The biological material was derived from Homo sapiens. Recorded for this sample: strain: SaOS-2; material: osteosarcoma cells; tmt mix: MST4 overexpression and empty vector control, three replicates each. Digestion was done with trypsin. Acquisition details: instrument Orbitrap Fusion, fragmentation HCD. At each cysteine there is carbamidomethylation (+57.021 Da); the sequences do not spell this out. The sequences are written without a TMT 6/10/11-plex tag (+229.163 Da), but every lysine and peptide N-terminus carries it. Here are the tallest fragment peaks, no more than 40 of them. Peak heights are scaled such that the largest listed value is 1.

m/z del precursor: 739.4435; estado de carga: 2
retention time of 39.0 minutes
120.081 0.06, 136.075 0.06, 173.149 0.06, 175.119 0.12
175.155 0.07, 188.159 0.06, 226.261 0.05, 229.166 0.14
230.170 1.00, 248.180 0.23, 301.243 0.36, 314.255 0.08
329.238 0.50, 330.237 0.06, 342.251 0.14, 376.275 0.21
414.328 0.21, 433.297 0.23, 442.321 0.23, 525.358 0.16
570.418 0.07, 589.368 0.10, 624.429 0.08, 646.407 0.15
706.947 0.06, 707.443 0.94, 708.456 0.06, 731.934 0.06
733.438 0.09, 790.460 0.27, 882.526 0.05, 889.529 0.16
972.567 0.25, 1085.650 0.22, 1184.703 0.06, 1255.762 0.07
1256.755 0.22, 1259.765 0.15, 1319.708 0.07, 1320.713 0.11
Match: VIM(ox)VGSGGVGK
Match confidence: confident, 99%
PTMs: oxidation on M3
Elemental formula: C59[13C]8H118N14[15N]2O18S
Calculated mass: 1476.8740 Da
Bonds covered: 8 of 10
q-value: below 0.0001
Measured neutral mass: 1476.872 Da
Order not shown by the fragments: G7-V9
Peak assignments:
120.081 0.06 = unknown, 136.075 0.06 = unknown, 173.149 0.06 = unknown, 175.119 0.12 = unknown
175.155 0.07 = unknown, 188.159 0.06 = unknown, 226.261 0.05 = unknown, 229.166 0.14 = unknown
230.170 1.00 = tag ion, 248.180 0.23 = unknown, 301.243 0.36 = a1, 314.255 0.08 = unknown
329.238 0.50 = b1, 330.237 0.06 = unknown, 342.251 0.14 = unknown, 376.275 0.21 = y1
414.328 0.21 = a2, 433.297 0.23 = y2, 442.321 0.23 = b2, 525.358 0.16 = b3-CH4SO
570.418 0.07 = unknown, 589.368 0.10 = unknown, 624.429 0.08 = b4-CH4SO, 646.407 0.15 = y5
706.947 0.06 = unknown, 707.443 0.94 = p-CH4SO²⁺, 708.456 0.06 = unknown, 731.934 0.06 = unknown
733.438 0.09 = y6, 790.460 0.27 = y7, 882.526 0.05 = b8-CH4SO, 889.529 0.16 = y8
972.567 0.25 = y9-CH4SO, 1085.650 0.22 = y10-CH4SO, 1184.703 0.06 = unknown, 1255.762 0.07 = unknown
1256.755 0.22 = unknown, 1259.765 0.15 = unknown, 1319.708 0.07 = unknown, 1320.713 0.11 = unknown